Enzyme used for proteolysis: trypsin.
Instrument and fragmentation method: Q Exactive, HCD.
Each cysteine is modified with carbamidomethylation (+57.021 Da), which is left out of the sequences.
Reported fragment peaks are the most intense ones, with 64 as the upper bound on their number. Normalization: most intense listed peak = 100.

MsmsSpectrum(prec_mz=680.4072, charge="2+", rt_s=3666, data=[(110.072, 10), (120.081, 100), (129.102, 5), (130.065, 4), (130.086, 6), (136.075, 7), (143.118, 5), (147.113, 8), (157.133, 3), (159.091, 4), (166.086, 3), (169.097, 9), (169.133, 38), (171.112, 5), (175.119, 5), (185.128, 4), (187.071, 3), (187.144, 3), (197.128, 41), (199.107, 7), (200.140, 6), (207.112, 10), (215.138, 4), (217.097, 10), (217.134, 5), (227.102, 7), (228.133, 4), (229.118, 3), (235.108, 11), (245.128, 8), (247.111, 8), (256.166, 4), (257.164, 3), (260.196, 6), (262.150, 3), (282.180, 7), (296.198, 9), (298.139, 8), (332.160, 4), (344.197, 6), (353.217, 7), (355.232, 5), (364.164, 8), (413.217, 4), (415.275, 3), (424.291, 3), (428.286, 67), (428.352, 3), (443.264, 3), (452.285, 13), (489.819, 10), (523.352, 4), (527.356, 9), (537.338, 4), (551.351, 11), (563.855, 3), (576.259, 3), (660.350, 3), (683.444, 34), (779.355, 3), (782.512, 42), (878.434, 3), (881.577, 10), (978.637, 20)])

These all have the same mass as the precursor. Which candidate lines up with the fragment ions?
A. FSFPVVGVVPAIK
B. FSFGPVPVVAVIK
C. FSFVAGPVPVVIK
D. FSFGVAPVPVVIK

A
b and y ion matches: 10 for A, 5 for B, 5 for C and 5 for D.

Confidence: secure
Annotation: y1+ 147.11, y2+ 260.20, y4+ 428.29, y5+ 527.36, y7+ 683.44, y8+ 782.51, y9+ 881.58, y10+ 978.64, y10++ 489.82, b2+ 235.11, y1-H2O+ 129.10, y1-NH3+ 130.09, b2-H2O+ 217.10, b3-H2O+ 364.16, a2+ 207.11, int AI-CO 157.13, int PA 169.10, int PV-CO 169.13, int AI 185.13, int PV 197.13, int FP-CO 217.13, int FP 245.13, int VVG 256.17, int PAI 282.18, int PVV 296.20, int SFP 332.16, int FPV 344.20, int PVVG 353.22, int VVGV 355.23, int FPVV 443.26, int PVVGV 452.29, int PVVGVV 551.35, F immonium 120.08